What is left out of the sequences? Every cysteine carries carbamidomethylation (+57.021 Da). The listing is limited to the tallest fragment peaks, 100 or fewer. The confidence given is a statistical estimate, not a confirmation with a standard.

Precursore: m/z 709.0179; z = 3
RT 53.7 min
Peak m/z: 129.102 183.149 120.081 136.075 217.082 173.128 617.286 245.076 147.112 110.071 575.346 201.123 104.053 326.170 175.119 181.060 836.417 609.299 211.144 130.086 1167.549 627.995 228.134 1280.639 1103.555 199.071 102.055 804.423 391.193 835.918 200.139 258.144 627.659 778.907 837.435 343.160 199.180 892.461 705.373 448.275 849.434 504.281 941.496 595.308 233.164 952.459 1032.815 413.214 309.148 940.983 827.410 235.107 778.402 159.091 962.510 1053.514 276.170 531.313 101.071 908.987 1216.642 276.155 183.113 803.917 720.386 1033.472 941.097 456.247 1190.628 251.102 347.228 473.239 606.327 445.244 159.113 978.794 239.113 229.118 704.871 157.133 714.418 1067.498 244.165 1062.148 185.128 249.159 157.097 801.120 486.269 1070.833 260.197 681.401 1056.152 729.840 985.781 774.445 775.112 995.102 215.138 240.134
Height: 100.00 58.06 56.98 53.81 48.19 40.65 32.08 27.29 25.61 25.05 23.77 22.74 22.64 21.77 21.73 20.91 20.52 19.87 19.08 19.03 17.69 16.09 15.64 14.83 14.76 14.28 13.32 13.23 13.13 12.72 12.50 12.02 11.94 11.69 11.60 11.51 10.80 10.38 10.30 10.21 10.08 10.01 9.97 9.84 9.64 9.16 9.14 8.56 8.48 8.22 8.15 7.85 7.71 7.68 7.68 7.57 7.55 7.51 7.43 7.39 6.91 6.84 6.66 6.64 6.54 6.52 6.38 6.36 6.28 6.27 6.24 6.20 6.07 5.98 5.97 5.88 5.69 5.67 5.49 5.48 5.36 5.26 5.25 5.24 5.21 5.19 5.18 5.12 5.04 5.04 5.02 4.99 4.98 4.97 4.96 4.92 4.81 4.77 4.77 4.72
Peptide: DEPIDFKINTDEIM(ox)TSLK
Est. probability: 99%
PTMs: oxidation on M14
Formula: C92H149N21O34S
Calculated mass: 2124.0297 Da
Precursor mass error: +1.0 ppm
Cleavages seen: 15 of 17
Termini: one end was not made by the enzyme
Order not fixed by the main ion series: D1-E2, E12-I13
Annotation: 129.102 y(1)-H2O; 120.081 immonium F; 217.082 a(2); 245.076 b(2); 147.112 y(1); 104.053 immonium M; 326.170 int. PID; 836.417 y(14) 2+ isotope; 130.086 y(1)-NH3; 1167.549 y(10); 627.995 y(16) 3+ isotope; 1280.639 y(11); 1103.555 y(10)-CH4SO; 102.055 immonium E; 391.193 int. DFK; 835.918 y(14) 2+; 627.659 y(16) 3+; 778.907 y(13) 2+ isotope; 837.435 y(7); 892.461 y(15) 2+; 448.275 y(4); 504.281 int. IDFK; 595.308 y(5); 952.459 y(8); 940.983 y(16) 2+; 827.410 y(14)-NH3 2+; 778.402 y(13) 2+; 1053.514 y(9); 531.313 y(5)-CH4SO; 908.987 y(16)-CH4SO 2+; 1216.642 y(11)-CH4SO; 803.917 y(14)-CH4SO 2+; 347.228 y(3); 473.239 int. PIDF; 704.871 y(12) 2+; 714.418 int. PIDFKI; 260.197 y(2)

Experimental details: Protein cleavage by trypsin. Measured on Q Exactive HF-X.